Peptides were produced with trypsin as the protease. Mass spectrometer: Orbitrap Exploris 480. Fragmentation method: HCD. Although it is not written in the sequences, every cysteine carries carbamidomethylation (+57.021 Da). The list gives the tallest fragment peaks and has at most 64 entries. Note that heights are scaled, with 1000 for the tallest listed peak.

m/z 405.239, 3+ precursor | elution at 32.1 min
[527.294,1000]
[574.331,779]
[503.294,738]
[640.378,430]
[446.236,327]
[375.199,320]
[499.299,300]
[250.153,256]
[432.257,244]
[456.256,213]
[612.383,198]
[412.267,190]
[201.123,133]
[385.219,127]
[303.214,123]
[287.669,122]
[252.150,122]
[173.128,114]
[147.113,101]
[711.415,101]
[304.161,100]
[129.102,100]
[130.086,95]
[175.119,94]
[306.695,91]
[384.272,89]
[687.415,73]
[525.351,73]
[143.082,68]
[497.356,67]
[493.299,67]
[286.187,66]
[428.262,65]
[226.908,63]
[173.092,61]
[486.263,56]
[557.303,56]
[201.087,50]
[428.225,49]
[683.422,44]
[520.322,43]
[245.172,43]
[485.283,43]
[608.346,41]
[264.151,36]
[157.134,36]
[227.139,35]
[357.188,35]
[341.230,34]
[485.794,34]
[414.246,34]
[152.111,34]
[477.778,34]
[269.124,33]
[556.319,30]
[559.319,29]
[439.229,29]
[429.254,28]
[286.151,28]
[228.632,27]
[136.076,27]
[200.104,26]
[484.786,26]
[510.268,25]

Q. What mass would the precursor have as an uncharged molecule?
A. The neutral mass is 1212.695 Da, from (m/z − 1.00728) × 3.

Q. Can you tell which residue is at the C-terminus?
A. K, that is, lysine.

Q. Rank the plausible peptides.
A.
- DIRAALAAERK (confident, 99%)

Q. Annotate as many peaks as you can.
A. 129.102 [y1-H2O] | 130.086 [y1-NH3] | 143.082 [int AA] | 147.113 [y1] | 152.111 [y2^2] | 173.092 [int AE-CO] | 201.087 [int AE] | 201.123 [a2] | 228.632 [b4^2] | 252.150 [y4^2] | 264.151 [b5^2] | 286.151 [int ER] | 286.187 [y2-NH3] | 287.669 [y5^2] | 303.214 [y2] | 341.230 [int IRA] | 357.188 [int AER] | 385.219 [b3] | 412.267 [int IRAA] | 414.246 [y3-H2O] | 428.225 [int AAER] | 428.262 [a4] | 432.257 [y3] | 439.229 [b4-NH3] | 456.256 [b4] | 484.786 [y9-NH3^2] | 485.283 [y4-H2O] | 486.263 [y4-NH3] | 493.299 [y9^2] | 499.299 [a5] | 503.294 [y4] | 510.268 [b5-NH3] | 527.294 [b5] | 556.319 [y5-H2O] | 557.303 [y5-NH3] | 574.331 [y5] | 612.383 [a6] | 640.378 [b6] | 683.422 [a7] | 687.415 [y6] | 711.415 [b7]